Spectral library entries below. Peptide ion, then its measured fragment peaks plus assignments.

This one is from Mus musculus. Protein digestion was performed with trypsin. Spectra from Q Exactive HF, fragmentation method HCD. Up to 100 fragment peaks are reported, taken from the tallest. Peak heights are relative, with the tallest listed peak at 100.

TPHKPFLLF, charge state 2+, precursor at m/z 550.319
120.081 (100) <immonium F>
129.066 (6)
129.102 (42)
130.065 (5)
130.086 (5)
133.061 (10)
136.076 (28)
143.118 (8)
147.112 (8)
153.102 (5)
155.093 (5)
156.077 (17)
157.133 (10)
159.092 (9)
159.113 (5)
166.086 (46) <y1>
171.113 (27) <a2>
173.129 (10)
175.119 (17)
181.097 (11) <b2-H2O>
183.112 (6)
185.129 (11)
185.165 (59)
197.128 (6)
199.108 (20) <b2>
199.180 (22)
201.124 (8)
213.160 (21)
215.140 (15)
217.133 (15)
226.119 (6)
227.175 (6)
230.113 (5)
233.165 (7)
235.121 (16)
241.648 (5)
243.133 (14)
244.093 (6)
245.128 (25)
248.150 (7)
249.159 (5)
251.103 (8)
261.160 (5) <y2-H2O>
262.154 (18)
266.161 (34)
268.165 (6)
274.130 (5)
279.170 (41) <y2>
289.675 (7)
298.190 (53)
312.187 (9)
318.155 (12) <b3-H2O>
319.108 (5)
332.220 (10)
334.223 (6)
336.167 (12) <b3>
342.203 (7)
346.219 (10)
346.716 (18)
354.688 (4)
354.731 (81)
358.212 (25) <int. PFL>
360.714 (11)
363.214 (9) <int. PHK>
368.728 (9)
375.228 (16)
379.245 (9)
388.232 (9)
389.226 (8)
397.241 (21)
402.230 (7) <b7-H2O^2>
403.260 (15)
411.237 (15) <b7^2>
417.256 (9)
422.769 (5)
431.767 (9)
444.777 (11)
447.308 (5)
449.740 (6)
451.267 (13) <y7^2>
453.781 (11)
471.297 (9) <int. PFLL>
474.303 (5)
486.307 (7) <int. KPFL>
500.295 (5)
505.259 (5)
595.372 (5)
598.820 (7)
599.390 (6)
623.364 (27)
636.376 (7) <y5>
648.329 (18)
720.410 (11)
736.449 (7)
761.413 (12)
764.462 (5)
803.471 (5)
821.461 (15) <b7>
898.469 (15)
901.530 (6) <y7>
Confidence: very strong

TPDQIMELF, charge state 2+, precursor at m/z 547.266
120.081 (100) <immonium F>
129.102 (5)
130.050 (2)
130.065 (3)
131.049 (3)
133.061 (2)
133.086 (4)
136.076 (8)
141.102 (2)
143.118 (2)
156.076 (2)
159.092 (7)
166.086 (50) <y1>
169.098 (3)
169.134 (3)
171.113 (3) <a2>
182.080 (3)
183.113 (2)
183.150 (3)
185.165 (2)
188.071 (2)
197.128 (5)
200.139 (3)
201.124 (4)
211.145 (2)
212.103 (3)
213.087 (7) <int. PD>
215.139 (5)
217.137 (2) <int. IM-CO>
223.107 (2)
230.113 (3)
242.149 (3) <int. QI>
244.093 (4) <int. DQ>
245.130 (3) <int. IM>
261.090 (7) <int. ME>
261.120 (3)
279.171 (9) <y2>
296.125 (3) <b3-H2O>
325.186 (3)
331.161 (3)
341.146 (21) <int. PDQ>
341.184 (3)
367.233 (3)
426.235 (4)
442.193 (14) <b4>
454.229 (8) <int. PDQI>
509.270 (2)
516.294 (3)
527.283 (5) <a5>
537.268 (3) <b5-H2O>
555.278 (12) <b5>
668.312 (2) <b6-H2O>
686.314 (4) <b6>
797.346 (4) <b7-H2O>
815.362 (4) <b7>
Confidence: very strong

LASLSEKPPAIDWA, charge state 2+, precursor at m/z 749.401
120.081 (14)
129.102 (20)
130.065 (11)
130.086 (4)
132.081 (14)
136.076 (10)
141.102 (5)
143.118 (2)
144.081 (4)
147.113 (4)
155.118 (3)
157.134 (21) <a2>
159.078 (4)
159.092 (100) <immonium W>
169.097 (6)
169.133 (3)
170.060 (2)
172.116 (16)
173.129 (21)
175.119 (14)
183.113 (2)
183.150 (6)
185.092 (2)
185.128 (22) <b2>
185.164 (5)
187.086 (5)
187.144 (2)
197.129 (3)
201.123 (11)
211.144 (3)
213.160 (3)
215.139 (3)
217.082 (4)
217.137 (38)
219.133 (2)
226.118 (5)
229.119 (4)
233.165 (3)
240.134 (5)
242.148 (3)
245.131 (5)
254.150 (24) <b3-H2O>
258.145 (3)
259.108 (32)
261.160 (3)
266.151 (4) <int. PPA>
272.160 (18) <b3>
274.119 (22)
276.134 (16) <y2>
276.167 (6)
284.102 (9)
302.114 (16)
311.172 (4)
311.209 (3)
312.155 (2)
339.202 (3)
339.240 (5)
341.183 (3)
345.178 (3) <int. SEK>
346.126 (4)
347.204 (5)
351.238 (2)
357.252 (3)
367.234 (4) <b4-H2O>
379.235 (8) <int. PPAI>
383.191 (2)
391.160 (2) <y3>
394.244 (2) <int. KPPA>
399.186 (3)
418.241 (12)
452.213 (4)
462.307 (4)
470.224 (3)
472.277 (3) <b5>
494.260 (25) <int. PPAID>
507.331 (5)
547.284 (15)
583.306 (5) <b6-H2O>
593.151 (3)
601.317 (3) <b6>
622.356 (4)
643.330 (2)
660.368 (10)
723.402 (4)
729.408 (5) <b7>
769.387 (23) <y7>
795.347 (2)
803.442 (2)
838.431 (6)
897.483 (3) <y8>
947.458 (4)
994.559 (2) <b10>
1038.542 (3)
1107.637 (2) <b11>
1113.554 (6) <y10>
1117.572 (2)
1222.668 (9) <b12>
1252.505 (8)
1253.510 (13)
1313.656 (2) <y12>
Confidence: very strong